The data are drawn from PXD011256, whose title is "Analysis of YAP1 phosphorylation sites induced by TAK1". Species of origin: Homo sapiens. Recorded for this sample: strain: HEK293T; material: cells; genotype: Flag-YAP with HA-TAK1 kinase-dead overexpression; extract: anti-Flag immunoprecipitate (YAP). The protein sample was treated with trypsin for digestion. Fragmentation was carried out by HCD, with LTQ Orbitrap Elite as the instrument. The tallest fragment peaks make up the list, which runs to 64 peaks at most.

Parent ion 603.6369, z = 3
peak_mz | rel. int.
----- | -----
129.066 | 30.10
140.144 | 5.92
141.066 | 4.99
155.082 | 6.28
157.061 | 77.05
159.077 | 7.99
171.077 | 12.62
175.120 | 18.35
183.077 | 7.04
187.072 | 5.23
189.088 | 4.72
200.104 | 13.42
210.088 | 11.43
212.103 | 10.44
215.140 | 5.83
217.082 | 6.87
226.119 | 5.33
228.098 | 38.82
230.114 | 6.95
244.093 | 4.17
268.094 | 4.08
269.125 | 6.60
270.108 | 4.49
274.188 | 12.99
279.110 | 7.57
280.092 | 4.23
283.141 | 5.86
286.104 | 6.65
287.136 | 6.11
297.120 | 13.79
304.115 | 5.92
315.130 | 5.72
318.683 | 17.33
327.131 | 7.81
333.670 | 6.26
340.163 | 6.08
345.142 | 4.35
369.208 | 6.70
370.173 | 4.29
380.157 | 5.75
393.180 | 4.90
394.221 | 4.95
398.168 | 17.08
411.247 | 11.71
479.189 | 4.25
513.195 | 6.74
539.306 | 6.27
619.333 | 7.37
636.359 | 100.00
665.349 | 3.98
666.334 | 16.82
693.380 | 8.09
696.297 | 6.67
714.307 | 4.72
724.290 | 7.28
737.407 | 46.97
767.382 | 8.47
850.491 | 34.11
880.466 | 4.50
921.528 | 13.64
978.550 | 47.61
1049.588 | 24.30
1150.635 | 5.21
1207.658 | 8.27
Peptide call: [Formyl]-QASTDAGTAGALTPQHVR
Estimated confidence: strong, 85%
Modifications: formylation on the N-terminus
Chemical formula: C74H121N25O28
Matched intensity: 82%
Cleavages seen: 15 of 17
Taxon: Homo sapiens
Neutral mass: 1807.889 Da
Order not shown by the fragments: T4-A6
Fragment assignments:
* 175.120 = y1
* 274.188 = y2
* 411.247 = y3
* 539.306 = y4
* 636.359 = y5
* 318.683 = y5++
* 737.407 = y6
* 369.208 = y6++
* 850.491 = y7
* 921.528 = y8
* 978.550 = y9
* 1049.588 = y10
* 1150.635 = y11
* 1207.658 = y12
* 157.061 = b1
* 228.098 = b2
* 315.130 = b3
* 394.221 = y3-NH3
* 619.333 = y5-NH3
* 210.088 = b2-H2O
* 297.120 = b3-H2O
* 398.168 = b4-H2O
* 513.195 = b5-H2O
* 129.066 = a1
* 200.104 = a2
* 287.136 = a3
* 141.066 = internal AS-H2O
* 159.077 = internal AS
* 171.077 = internal ST-H2O
* 187.072 = internal DA
* 189.088 = internal ST
* 212.103 = internal AGT-H2O
* 215.140 = internal LT
* 217.082 = internal TD
* 226.119 = internal PQ
* 230.114 = internal AGT
* 244.093 = internal DAG
* 286.104 = internal STD-H2O
* 304.115 = internal STD
* 345.142 = internal TDAG